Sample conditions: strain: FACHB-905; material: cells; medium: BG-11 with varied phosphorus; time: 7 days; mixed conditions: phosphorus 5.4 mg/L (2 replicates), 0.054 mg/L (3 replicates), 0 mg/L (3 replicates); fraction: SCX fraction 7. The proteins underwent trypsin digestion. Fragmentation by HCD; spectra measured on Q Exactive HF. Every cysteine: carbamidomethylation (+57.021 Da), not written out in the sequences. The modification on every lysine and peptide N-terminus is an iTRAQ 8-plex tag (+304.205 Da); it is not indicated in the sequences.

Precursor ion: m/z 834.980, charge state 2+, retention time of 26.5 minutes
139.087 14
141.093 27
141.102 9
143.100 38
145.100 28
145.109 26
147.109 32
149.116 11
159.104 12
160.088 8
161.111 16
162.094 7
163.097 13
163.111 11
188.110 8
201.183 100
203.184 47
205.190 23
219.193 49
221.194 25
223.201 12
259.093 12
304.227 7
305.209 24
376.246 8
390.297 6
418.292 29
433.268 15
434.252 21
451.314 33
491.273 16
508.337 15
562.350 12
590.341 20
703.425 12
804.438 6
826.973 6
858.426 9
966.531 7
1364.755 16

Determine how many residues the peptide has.
Peptide length = 10 residues.

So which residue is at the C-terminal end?
K (lysine).

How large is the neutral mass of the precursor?
1667.945 Da [(m/z − 1.00728) × 2].

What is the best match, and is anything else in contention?
  EGVISLEEGK (99%)

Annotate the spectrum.
305.209 [cleaved tag], 434.252 [b1], 451.314 [y1], 491.273 [b2], 508.337 [y2], 562.350 [a3], 590.341 [b3], 703.425 [b4], 966.531 [y6]

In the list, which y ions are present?
y1, y2 and y6.